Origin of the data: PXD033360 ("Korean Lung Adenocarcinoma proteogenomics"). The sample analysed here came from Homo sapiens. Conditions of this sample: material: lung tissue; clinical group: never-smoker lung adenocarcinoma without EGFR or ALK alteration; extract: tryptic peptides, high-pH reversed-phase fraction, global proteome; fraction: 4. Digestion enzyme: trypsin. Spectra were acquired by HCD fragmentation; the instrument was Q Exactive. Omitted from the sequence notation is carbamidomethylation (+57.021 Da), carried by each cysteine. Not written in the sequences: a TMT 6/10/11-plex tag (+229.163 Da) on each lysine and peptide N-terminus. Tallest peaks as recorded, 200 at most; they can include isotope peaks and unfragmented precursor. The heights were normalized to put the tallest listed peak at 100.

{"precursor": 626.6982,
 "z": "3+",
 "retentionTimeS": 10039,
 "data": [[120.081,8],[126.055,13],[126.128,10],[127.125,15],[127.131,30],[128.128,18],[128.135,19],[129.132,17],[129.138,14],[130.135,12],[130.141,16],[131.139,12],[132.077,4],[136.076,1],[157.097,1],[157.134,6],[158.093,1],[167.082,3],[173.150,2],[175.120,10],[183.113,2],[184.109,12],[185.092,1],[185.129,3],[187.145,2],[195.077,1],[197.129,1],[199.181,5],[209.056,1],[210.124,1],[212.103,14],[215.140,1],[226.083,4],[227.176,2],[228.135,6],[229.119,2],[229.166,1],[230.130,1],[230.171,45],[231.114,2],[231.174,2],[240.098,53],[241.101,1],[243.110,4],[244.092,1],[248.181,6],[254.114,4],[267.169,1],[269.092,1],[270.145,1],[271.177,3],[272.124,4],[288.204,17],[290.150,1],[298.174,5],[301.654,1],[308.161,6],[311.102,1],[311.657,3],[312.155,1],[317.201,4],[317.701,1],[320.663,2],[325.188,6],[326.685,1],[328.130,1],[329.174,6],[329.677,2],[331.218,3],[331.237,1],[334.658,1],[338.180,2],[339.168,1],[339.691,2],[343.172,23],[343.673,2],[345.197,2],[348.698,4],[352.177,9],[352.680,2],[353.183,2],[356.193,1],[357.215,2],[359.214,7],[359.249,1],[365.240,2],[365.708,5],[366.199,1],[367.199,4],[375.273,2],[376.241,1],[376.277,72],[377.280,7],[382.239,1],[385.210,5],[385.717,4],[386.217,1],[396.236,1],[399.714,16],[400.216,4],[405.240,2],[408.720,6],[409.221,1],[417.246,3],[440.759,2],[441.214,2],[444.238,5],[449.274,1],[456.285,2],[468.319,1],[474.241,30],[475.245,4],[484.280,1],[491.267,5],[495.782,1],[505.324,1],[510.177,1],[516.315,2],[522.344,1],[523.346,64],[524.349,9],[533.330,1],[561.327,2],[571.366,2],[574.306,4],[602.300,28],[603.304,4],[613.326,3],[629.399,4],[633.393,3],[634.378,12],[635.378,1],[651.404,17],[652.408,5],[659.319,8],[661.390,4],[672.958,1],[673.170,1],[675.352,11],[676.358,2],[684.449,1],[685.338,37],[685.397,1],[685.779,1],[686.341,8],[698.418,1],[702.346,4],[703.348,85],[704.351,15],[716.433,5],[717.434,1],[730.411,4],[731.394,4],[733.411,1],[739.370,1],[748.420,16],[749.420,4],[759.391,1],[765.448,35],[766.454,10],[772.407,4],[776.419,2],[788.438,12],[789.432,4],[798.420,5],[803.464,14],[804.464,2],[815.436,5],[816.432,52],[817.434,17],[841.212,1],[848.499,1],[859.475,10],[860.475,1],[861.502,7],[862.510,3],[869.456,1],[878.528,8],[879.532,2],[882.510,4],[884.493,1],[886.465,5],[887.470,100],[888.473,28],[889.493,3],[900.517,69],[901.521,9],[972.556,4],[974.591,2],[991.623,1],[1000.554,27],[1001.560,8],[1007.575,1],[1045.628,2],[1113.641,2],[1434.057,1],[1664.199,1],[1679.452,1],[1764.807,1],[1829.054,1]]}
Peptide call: EDQTLALLNQFK
Estimated probability: 99%
Modifications: only the fixed ones; Molecular formula: C79[13C]8H142N18[15N]2O25; Mass error: +3.4 ppm; Bonds covered: 11 of 11; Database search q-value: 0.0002; Species: Homo sapiens
What each peak is: 887.470: b6, 703.348: b4, 376.277: y1, 523.346: y2, 816.432: b5, 230.171: tag ion, 685.338: b4-18, 765.448: y4, 474.241: b2, 127.131: tag reporter, 602.300: b3, 888.473: b6 M+1, 1000.554: b7, 128.135: tag reporter, 128.128: tag reporter, 129.132: tag reporter, 651.404: y3, 817.434: b5 M+1, 130.141: tag reporter, 748.420: y4-17, 127.125: tag reporter, 704.351: b4 M+1, 129.138: tag reporter, 788.438: a5, 634.378: y3-17, 131.139: tag reporter, 130.135: tag reporter, 675.352: a4, 766.454: y4 M+1, 859.475: a6, 126.128: tag reporter, 524.349: y2 M+1, 1001.560: b7 M+1, 878.528: y5, 120.081: F immonium, 686.341: b4-18 M+1, 377.280: y1 M+1, 861.502: y5-17, 359.214: b1, 228.135: internal LN, 157.134: internal LA-28, 798.420: b5-18, 199.181: internal LL-28, 652.408: y3 M+1, 603.304: b3 M+1, 475.245: b2 M+1, 749.420: y4-17 M+1, 243.110: internal NQ, 574.306: a3, 972.556: a7, 862.510: y5-17 M+1, 633.393: y3-18, 185.129: internal LA, 331.218: a1, 879.532: y5 M+1, 231.174: tag ion M+1, 227.176: internal LL, 974.591: y6-17, 1045.628: y7-17, 676.358: a4 M+1, 1113.641: b8, 187.145: internal TL-28, 869.456: b6-18, 991.623: y6, 635.378: y3-17 M+1, 356.193: internal LNQ, 359.249: y1-17, 860.475: a6 M+1, 197.129: internal TL-18, 215.140: internal TL, 244.092: internal DQ